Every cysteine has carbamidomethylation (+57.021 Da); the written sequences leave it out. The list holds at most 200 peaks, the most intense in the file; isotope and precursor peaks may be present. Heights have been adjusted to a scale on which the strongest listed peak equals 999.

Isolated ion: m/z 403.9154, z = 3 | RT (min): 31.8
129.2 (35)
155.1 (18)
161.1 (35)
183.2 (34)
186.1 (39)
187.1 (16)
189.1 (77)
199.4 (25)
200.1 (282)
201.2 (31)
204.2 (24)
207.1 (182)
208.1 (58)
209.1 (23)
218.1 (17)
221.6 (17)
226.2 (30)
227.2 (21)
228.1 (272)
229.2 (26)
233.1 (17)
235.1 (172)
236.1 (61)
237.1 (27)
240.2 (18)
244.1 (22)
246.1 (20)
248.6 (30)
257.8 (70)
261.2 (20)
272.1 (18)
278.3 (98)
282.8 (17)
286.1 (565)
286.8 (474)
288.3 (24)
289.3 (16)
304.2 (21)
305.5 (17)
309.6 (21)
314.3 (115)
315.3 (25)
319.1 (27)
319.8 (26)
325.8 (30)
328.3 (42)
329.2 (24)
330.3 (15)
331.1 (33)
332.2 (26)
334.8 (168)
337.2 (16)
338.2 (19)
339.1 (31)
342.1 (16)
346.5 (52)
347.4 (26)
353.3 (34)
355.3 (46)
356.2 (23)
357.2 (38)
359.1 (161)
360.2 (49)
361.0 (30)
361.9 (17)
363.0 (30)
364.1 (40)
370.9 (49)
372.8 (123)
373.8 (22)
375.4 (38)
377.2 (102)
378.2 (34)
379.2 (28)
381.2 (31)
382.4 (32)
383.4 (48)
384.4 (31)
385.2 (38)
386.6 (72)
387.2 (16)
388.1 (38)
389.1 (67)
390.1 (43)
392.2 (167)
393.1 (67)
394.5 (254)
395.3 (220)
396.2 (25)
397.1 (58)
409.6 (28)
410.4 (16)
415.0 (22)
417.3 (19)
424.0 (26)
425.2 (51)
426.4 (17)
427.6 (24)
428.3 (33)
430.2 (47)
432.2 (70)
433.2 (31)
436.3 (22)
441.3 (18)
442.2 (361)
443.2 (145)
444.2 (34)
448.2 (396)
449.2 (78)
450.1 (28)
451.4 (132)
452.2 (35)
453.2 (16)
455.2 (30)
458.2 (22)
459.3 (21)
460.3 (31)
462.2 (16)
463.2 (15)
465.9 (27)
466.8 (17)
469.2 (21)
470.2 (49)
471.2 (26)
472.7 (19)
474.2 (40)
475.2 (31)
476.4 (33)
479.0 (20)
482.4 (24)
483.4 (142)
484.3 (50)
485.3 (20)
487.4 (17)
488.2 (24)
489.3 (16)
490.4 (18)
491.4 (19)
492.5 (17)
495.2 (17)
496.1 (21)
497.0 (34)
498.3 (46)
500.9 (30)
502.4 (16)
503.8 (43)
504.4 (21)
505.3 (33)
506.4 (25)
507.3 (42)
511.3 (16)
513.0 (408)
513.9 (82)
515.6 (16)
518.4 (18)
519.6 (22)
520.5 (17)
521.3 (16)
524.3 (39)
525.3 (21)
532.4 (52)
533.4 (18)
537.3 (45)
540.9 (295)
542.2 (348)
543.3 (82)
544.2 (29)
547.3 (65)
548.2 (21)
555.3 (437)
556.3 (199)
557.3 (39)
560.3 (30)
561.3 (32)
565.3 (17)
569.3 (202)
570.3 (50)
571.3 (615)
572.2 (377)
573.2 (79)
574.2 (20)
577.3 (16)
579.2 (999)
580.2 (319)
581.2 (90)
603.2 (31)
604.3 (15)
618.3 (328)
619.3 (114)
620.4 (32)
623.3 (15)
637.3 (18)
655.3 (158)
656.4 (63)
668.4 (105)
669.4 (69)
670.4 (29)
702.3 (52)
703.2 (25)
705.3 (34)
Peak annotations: 442.2 -> y(4), 555.3 -> y(5), 278.3 -> y(5) 2+, 668.4 -> y(6), 334.8 -> y(6) 2+, 513.0 -> y(10) 2+, 542.2 -> b(6), 655.3 -> b(7), 200.1 -> y(2)-H2O, 543.3 -> b(6) 13C, 556.3 -> y(5) 13C, 656.4 -> b(7) 13C
Matches:
* GKGLSVLLSHAK	confident
Mods: none | Elemental formula: C54H96N16O15 | Source protein: Transmembrane glycoprotein NMB (Gpnmb, Q99P91) | Residues: 542-553 | Order taken from the database: G1-K2, G3-V6, S9-K12

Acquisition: This sample is of Mus musculus origin. Conditions of this sample: material: pulmonary artery smooth muscle cells; genotype: BMPR2 mutant, PERK conditional knockout; treatment: hypoxia. For digestion, trypsin was used. For these measurements the instrument was Orbitrap Fusion ETD. Fragment tolerance: 0.5 m/z.